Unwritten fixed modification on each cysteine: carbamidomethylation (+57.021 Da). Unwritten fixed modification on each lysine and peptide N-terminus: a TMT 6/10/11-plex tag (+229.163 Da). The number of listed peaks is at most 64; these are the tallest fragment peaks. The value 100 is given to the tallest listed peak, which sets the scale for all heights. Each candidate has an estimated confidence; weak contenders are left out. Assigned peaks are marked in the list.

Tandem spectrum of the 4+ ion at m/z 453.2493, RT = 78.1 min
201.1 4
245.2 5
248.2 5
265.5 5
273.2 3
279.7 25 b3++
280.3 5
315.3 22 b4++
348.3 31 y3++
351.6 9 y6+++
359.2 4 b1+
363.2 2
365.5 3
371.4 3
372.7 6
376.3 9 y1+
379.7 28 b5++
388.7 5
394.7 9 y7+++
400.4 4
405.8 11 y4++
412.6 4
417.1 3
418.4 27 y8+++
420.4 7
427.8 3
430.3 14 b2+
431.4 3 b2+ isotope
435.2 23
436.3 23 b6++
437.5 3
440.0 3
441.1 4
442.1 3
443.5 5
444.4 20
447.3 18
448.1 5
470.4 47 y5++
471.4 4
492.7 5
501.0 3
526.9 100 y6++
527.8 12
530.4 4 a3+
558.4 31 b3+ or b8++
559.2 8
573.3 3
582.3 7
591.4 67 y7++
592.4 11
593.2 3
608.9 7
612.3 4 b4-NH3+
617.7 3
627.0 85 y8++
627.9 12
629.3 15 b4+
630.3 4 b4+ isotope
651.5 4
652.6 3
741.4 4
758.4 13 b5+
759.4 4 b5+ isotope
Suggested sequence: EAQAELEDYRK (99%)
Share of listed intensity explained: 71% | Protein match: Ankycorbin (RAI14, Q9P0K7) | Location: 654-664 | Taxon: Homo sapiens | Measured neutral mass: 1808.968 Da

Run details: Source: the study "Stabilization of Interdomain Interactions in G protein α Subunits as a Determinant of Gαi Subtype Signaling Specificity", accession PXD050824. Sample from Homo sapiens. Proteolysis: trypsin. Measured on Orbitrap Fusion (CID). Fragments were measured at unit resolution, so match them within 0.5 m/z.